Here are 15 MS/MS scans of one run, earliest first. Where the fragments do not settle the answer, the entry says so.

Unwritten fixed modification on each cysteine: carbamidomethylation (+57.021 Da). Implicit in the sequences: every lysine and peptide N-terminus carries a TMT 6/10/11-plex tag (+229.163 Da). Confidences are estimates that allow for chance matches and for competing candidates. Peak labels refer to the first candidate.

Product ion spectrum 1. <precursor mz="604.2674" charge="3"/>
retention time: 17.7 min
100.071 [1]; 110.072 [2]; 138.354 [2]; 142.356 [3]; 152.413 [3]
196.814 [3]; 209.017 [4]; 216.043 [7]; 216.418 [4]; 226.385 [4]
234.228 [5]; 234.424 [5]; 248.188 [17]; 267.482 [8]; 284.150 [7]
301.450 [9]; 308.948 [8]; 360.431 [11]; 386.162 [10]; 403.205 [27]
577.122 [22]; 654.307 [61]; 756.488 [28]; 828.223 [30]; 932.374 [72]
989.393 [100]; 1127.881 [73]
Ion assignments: 403.205 y4, 654.307 y7 +GGH, 932.374 b8, 989.393 b9 +G, 110.072 Imm-H, 216.043 Imm-Y(ph)
Proposed peptide: SSGGGY[+79.9663]GGGPAGGHGGNR, probability 0.60
Neutral mass: 1809.780 Da

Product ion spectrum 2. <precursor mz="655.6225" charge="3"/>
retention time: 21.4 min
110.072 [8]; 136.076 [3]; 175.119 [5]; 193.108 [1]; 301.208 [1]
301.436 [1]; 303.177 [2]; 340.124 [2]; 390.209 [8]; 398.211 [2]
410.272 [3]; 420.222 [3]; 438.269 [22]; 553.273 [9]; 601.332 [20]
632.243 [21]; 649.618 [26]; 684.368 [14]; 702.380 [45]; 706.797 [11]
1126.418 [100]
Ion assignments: 175.119 y1 +R, 303.177 y2 +Q, 390.209 y3 +S, 553.273 y4 +Y, 1126.418 y8, 632.243 y9²⁺ +H, 301.208 b1 +A, 438.269 b2 +H, 601.332 b3 +Y, 702.380 b4 +T, 420.222 b5²⁺ +H, 706.797 b9²⁺, 684.368 b4-H2O, 410.272 a2, 649.618 precursor-H2O³⁺, 340.124 int(HSD), 110.072 Imm-H, 136.076 Imm-Y
Proposed peptide: AHYTHSDY[+79.9663]QYSQR, probability 0.98
Calculated monoisotopic mass: 1963.8417 Da | From protein: Plakophilin-2 (PKP2, Q99959) | Position in protein: 159-171 | Neutral mass: 1963.846 Da

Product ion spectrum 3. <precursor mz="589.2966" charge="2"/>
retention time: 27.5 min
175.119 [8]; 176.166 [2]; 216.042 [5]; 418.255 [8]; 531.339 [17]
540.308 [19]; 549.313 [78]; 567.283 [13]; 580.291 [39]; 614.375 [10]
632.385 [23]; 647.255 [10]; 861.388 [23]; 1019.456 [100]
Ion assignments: 175.119 y1 +R, 647.255 y4 +TY[+79.9663]Q, 861.388 y6 +TL, 418.255 b2 +ST, 531.339 b3 +L, 632.385 b4 +T, 614.375 b4-H2O, 540.308 precursor-H3PO4²⁺, 580.291 precursor-H2O²⁺, 216.042 Imm-Y(ph)
Proposed peptide: STLTY[+79.9663]QR, probability 0.99
Calculated monoisotopic mass: 1176.5743 Da | From protein: Plakophilin-4 (PKP4, Q99569) | Position in protein: 461-467 | Neutral mass: 1176.579 Da

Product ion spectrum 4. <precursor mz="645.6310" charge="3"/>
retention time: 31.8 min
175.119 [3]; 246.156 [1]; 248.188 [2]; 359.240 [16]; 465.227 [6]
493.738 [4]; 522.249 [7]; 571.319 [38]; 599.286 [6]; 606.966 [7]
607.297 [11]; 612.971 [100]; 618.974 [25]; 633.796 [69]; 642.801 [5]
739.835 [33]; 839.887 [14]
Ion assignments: 175.119 y1 +R, 246.156 y2 +A, 359.240 y3 +L, 571.319 y5 +PD, 465.227 b5²⁺, 493.738 b6²⁺ +G, 522.249 b7²⁺ +G, 599.286 b9²⁺ +PG, 633.796 b10-H3PO4²⁺, 739.835 b12-H3PO4²⁺, 612.971 precursor-H3PO4³⁺
Proposed peptide: Y[+79.9663]RSVNGGPGS[+79.9663]PDLAR, probability 0.90; else YRS[+79.9663]VNGGPGS[+79.9663]PDLAR, probability 0.05
Calculated monoisotopic mass: 1933.8651 Da | From protein: Protocadherin-7 (PCDH7, O60245) | Position in protein: 980-994 | Neutral mass: 1933.871 Da

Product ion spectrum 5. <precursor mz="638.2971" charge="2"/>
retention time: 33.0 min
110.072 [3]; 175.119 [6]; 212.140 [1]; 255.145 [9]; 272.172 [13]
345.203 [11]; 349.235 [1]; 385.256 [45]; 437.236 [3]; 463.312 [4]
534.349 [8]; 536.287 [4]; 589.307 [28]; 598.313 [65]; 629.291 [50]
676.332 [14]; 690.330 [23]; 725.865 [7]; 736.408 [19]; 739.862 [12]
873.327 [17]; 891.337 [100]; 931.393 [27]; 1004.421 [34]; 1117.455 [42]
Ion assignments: 175.119 y1 +R, 272.172 y2 +P, 385.256 y3 +L, 931.393 y7, 891.337 b5, 1004.421 b6 +L, 255.145 y2-NH3, 873.327 b5-H2O, 589.307 precursor-H3PO4²⁺, 629.291 precursor-H2O²⁺
Proposed peptide: DSTY[+79.9663]DLPR, probability 0.95
Calculated monoisotopic mass: 1274.5747 Da | From protein: GRB2-associated-binding protein 2 (GAB2, Q9UQC2) | Position in protein: 263-270 | Neutral mass: 1274.580 Da

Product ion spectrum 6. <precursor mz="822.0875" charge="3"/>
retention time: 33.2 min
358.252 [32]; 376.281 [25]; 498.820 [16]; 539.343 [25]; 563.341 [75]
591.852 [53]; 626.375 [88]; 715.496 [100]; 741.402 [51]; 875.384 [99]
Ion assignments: 376.281 y1 +K, 539.343 y2 +Y, 626.375 y3 +S, 741.402 y4 +D, 875.384 y13²⁺, 715.496 b2 +KQ, 358.252 b2²⁺, 498.820 b5²⁺ +PPS, 563.341 b6²⁺ +E, 591.852 b7²⁺ +G
Proposed peptide: KQPPSEGPSNY[+79.9663]DSYK, probability 0.95; else KQPPSEGPS[+79.9663]NYDSYK, probability 0.05
Calculated monoisotopic mass: 2463.2292 Da | From protein: Partitioning defective 3 homolog (PARD3, Q8TEW0) | Position in protein: 1300-1314 | Neutral mass: 2463.241 Da

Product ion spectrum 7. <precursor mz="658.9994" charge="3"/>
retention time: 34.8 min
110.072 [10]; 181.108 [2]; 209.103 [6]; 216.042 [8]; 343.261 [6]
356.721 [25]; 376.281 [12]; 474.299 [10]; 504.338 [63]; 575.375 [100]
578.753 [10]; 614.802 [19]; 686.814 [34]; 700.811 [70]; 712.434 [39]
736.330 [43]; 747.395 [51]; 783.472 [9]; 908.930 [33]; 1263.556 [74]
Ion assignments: 376.281 y1 +K, 504.338 y3 +GA, 575.375 y4 +A, 712.434 y5 +H, 356.721 y5²⁺, 783.472 y6 +A, 614.802 y9²⁺ +TY[+79.9663]T, 343.261 b1 +L, 474.299 b2 +M, 747.395 b5 +TGD, 1263.556 b9, 700.811 b10²⁺ +H, 736.330 b11²⁺ +A, 181.108 int(AH-CO), 209.103 int(AH), 110.072 Imm-H, 216.042 Imm-Y(ph)
Proposed peptide: LMTGDTY[+79.9663]TAHAGAK, probability 0.99
Calculated monoisotopic mass: 1973.9688 Da | Neutral mass: 1973.976 Da

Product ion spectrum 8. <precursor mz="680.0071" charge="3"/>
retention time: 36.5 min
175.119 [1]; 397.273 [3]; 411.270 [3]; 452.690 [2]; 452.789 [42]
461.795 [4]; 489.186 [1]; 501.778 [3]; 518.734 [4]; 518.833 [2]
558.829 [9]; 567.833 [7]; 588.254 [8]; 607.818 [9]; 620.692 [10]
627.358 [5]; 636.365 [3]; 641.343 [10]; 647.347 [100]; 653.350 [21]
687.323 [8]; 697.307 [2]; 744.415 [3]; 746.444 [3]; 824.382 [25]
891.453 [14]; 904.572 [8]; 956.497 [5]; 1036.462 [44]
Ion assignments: 175.119 y1 +R, 489.186 y3 +Y[+79.9663]A, 588.254 y4 +V, 687.323 y5 +V, 824.382 y6 +H, 1036.462 y8 +PD, 518.734 y8²⁺, 411.270 b3²⁺ +KSF, 501.778 b4²⁺ +T[+79.9663], 607.818 b6²⁺ +PD, 904.572 b4-H3PO4, 452.789 b4-H3PO4²⁺, 558.829 b6-H3PO4²⁺, 627.358 b7-H3PO4²⁺, 647.347 precursor-H3PO4³⁺
Proposed peptide: KSFT[+79.9663]PDHVVY[+79.9663]AR, probability 0.99
Calculated monoisotopic mass: 2036.9892 Da | From protein: Caveolae-associated protein 1 (CAVIN1, Q6NZI2) | Position in protein: 299-310 | Neutral mass: 2036.999 Da

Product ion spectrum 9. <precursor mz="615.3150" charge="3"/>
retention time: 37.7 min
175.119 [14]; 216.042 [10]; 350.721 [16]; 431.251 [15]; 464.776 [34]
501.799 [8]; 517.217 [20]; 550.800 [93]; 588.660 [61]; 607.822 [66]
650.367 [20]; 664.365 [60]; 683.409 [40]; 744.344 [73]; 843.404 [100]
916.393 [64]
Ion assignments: 175.119 y1 +R, 517.217 y3 +Y[+79.9663]V, 744.344 y5 +NI, 916.393 y7 +GD, 431.251 b2 +NS, 350.721 b4²⁺ +LR, 464.776 b6²⁺ +VE, 550.800 b8²⁺ +GD, 607.822 b9²⁺ +N, 664.365 b10²⁺ +I, 683.409 b4-NH3, 216.042 Imm-Y(ph)
Proposed peptide: NSLRVEGDNIY[+79.9663]VR, probability 0.99
Calculated monoisotopic mass: 1842.9192 Da | From protein: Band 4.1-like protein 2 (EPB41L2, O43491) | Position in protein: 613-625 | Neutral mass: 1842.923 Da

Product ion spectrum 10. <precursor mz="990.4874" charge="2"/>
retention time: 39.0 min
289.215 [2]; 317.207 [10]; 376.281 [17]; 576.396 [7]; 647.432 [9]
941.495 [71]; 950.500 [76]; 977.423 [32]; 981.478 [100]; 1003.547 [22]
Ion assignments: 376.281 y1 +K, 576.396 y3 +TV, 647.432 y4 +A, 1003.547 y6 +LY[+79.9663], 317.207 b1 +S, 977.423 b7, 941.495 precursor-H3PO4²⁺, 981.478 precursor-H2O²⁺
Proposed peptide: SPSSCNDLY[+79.9663]ATVK, probability 0.90
Calculated monoisotopic mass: 1978.9477 Da | From protein: Phosphoprotein associated with glycosphingolipid-enriched microdomains 1 (PAG1, Q9NWQ8) | Position in protein: 351-363 | Neutral mass: 1978.960 Da

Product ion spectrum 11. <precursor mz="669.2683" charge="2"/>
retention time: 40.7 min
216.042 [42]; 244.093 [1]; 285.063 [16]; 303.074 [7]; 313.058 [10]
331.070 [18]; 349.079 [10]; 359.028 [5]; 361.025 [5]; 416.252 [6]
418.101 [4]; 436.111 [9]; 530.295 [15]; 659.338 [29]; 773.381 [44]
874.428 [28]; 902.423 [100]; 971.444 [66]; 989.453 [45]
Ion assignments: 349.079 y2 +Y[+79.9663]S, 436.111 y3 +S, 416.252 b1 +W, 530.295 b2 +N, 659.338 b3 +E, 773.381 b4 +N, 902.423 b5 +E, 989.453 b6 +S, 331.070 y2-H2O, 418.101 y3-H2O, 971.444 b6-H2O, 874.428 a5, 244.093 int(NE), 216.042 Imm-Y(ph)
Proposed peptide: WNENESY[+79.9663]S, probability 0.98
Calculated monoisotopic mass: 1336.5176 Da | From protein: Integrin alpha-6 (ITGA6, P23229) | Position in protein: 1123-1130 | Neutral mass: 1336.522 Da

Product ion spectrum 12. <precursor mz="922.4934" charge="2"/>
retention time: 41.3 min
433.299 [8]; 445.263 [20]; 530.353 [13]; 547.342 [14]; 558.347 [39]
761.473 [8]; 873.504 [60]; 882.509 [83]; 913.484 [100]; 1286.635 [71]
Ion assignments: 433.299 y2 +GK, 547.342 y3 +N, 761.473 y5 +TI, 1286.635 y9, 445.263 b3 +AGS, 558.347 b4 +L, 530.353 a4, 873.504 precursor-H3PO4²⁺, 913.484 precursor-H2O²⁺
Proposed peptide: AGSLPNY[+79.9663]ATINGK, probability 0.90
Calculated monoisotopic mass: 1842.9647 Da | From protein: Tensin-1 (TNS1, Q9HBL0) | Position in protein: 1502-1514 | Neutral mass: 1842.972 Da

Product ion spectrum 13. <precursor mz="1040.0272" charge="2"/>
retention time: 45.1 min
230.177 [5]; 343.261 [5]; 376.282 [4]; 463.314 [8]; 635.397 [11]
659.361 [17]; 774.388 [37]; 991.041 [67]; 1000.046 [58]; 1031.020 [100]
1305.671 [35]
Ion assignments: 376.282 y1 +K, 463.314 y2 +S, 635.397 y4 +TA, 1305.671 y9, 343.261 b1 +I, 659.361 b4 +NSD, 774.388 b5 +D, 991.041 precursor-H3PO4²⁺, 1031.020 precursor-H2O²⁺
Proposed peptide: INSDDSNLY[+79.9663]LTASK, probability 0.85
Calculated monoisotopic mass: 2078.0339 Da | From protein: Ras-related protein Rab-34 (RAB34, Q9BZG1) | Position in protein: 239-252 | Neutral mass: 2078.040 Da

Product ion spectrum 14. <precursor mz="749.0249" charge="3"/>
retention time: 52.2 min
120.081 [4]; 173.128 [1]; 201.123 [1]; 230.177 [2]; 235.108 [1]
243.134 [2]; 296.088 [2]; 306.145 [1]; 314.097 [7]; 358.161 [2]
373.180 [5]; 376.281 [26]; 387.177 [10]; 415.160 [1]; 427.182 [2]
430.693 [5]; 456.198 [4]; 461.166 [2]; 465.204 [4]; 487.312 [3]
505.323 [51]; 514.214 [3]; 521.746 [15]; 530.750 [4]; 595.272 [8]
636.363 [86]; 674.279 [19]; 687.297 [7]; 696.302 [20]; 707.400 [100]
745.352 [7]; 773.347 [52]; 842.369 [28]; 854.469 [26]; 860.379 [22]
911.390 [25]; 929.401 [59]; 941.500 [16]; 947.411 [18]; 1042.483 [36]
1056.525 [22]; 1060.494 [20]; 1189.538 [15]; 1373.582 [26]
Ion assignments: 376.281 y1 +K, 505.323 y2 +E, 636.363 y3 +M, 707.400 y4 +A, 854.469 y5 +F, 941.500 y6 +S, 1056.525 y7 +D, 674.279 b3 +Y[+79.9663]SN, 773.347 b4 +V, 860.379 b5 +S, 947.411 b6 +S, 1060.494 b7 +I, 1189.538 b8 +E, 487.312 y2-H2O, 842.369 b5-H2O, 929.401 b6-H2O, 1042.483 b7-H2O, 1373.582 b10-H2O, 745.352 a4, 173.128 int(SI-CO), 201.123 int(SI), 235.108 int(SF), 243.134 int(IE), 306.145 int(SFA), 358.161 int(IED), 120.081 Imm-F
Proposed peptide: Y[+79.9663]SNVSSIEDSFAMEK, probability 0.99
Calculated monoisotopic mass: 2244.0427 Da | From protein: Zinc finger protein 185 (ZNF185, O15231) | Position in protein: 597-611 | Neutral mass: 2244.053 Da

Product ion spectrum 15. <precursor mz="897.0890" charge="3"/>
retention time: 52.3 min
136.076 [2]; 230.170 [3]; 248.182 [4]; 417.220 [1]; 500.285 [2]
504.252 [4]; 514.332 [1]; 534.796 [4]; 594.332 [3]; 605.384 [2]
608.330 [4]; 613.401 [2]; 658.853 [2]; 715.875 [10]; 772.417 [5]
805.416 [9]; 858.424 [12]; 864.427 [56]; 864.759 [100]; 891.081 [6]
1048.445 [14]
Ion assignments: 417.220 y4, 504.252 y5 +S, 805.416 y8 +STL, 1048.445 y9 +Y[+79.9663], 514.332 b2 +QR, 613.401 b3 +V, 500.285 b7²⁺, 534.796 b8-H3PO4²⁺, 608.330 b9-H3PO4²⁺, 658.853 b10-H3PO4²⁺, 715.875 b11-H3PO4²⁺, 772.417 b12-H3PO4²⁺, 864.427 precursor-H3PO4³⁺, 891.081 precursor-H2O³⁺, 136.076 Imm-Y, 230.170 intact tag, 864.759 precursor-H3PO4³⁺ M+1
Proposed peptide: QRVPTGMS[+79.9663]FTNIY[+79.9663]STLSGQGR, probability 0.85; else QRVPT[+79.9663]GMSFTNIY[+79.9663]STLSGQGR, probability 0.10
Calculated monoisotopic mass: 2688.2335 Da | From protein: Kin of IRRE-like protein 3 (KIRREL3, Q8IZU9) | Position in protein: 667-687 | Neutral mass: 2688.245 Da

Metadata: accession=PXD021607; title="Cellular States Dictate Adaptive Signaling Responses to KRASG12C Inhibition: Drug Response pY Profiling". Taxon: Homo sapiens. Experimental condition: material: KRAS G12C lung cancer cell lines; genotype: KRAS G12C; extract: phosphotyrosine peptide enrichment (anti-pY-1000 and IMAC). Digestion protease: trypsin. The mass spectrometer used for acquisition was Q Exactive.